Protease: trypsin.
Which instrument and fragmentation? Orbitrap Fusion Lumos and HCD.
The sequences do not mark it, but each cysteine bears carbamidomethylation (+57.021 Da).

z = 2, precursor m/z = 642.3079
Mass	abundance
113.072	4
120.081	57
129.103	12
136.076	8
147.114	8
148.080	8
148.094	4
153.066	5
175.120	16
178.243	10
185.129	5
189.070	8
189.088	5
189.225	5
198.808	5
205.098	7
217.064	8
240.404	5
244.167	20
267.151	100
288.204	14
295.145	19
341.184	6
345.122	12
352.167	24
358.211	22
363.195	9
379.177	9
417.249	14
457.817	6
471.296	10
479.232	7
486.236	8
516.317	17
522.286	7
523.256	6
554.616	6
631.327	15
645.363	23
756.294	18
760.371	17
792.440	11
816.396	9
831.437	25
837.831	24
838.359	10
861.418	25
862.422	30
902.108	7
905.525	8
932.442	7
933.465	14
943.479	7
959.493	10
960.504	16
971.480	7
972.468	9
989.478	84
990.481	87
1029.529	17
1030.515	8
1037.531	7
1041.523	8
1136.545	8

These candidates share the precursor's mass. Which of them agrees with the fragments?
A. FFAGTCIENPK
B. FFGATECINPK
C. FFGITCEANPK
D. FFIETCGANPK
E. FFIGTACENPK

Choose B, FFGATECINPK. b and y ions with a match: 8 for A, 11 for B, 8 for C, 6 for D and 6 for E.

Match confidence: 99%
Annotated peaks: 267.151 -> a2 | 990.481 -> y9 isotope | 989.478 -> y9 | 120.081 -> immonium F | 861.418 -> y7 | 352.167 -> b3 | 358.211 -> y3 | 244.167 -> y2 | 295.145 -> b2 | 760.371 -> y6 | 631.327 -> y5 | 129.103 -> y1-H2O | 471.296 -> y4 | 1136.545 -> y10 | 147.114 -> y1 | 486.236 -> y9-H2O 2+ | 205.098 -> internal-FG | 341.184 -> y3-NH3